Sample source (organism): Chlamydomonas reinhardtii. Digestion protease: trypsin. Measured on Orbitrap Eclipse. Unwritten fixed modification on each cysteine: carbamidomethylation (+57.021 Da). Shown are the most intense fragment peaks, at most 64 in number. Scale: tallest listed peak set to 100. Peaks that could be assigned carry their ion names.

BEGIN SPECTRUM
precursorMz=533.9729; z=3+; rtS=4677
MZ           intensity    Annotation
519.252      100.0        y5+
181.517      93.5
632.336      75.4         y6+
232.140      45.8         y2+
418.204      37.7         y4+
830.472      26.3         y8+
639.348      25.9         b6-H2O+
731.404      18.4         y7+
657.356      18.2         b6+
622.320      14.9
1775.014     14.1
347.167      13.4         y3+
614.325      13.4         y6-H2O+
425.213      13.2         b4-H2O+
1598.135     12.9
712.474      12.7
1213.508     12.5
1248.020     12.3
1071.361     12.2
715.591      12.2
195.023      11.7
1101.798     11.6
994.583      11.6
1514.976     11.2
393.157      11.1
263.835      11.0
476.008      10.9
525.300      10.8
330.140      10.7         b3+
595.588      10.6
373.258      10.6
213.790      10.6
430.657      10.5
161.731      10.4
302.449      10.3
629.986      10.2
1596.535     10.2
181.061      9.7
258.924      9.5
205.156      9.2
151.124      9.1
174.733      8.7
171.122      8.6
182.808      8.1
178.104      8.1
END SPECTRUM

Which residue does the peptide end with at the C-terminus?
R, arginine.

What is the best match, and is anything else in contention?
NNTLTIIVVLTADGR - confident, 99%

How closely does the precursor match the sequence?
The deviation from the calculated m/z of 533.9737 is -1.4 ppm.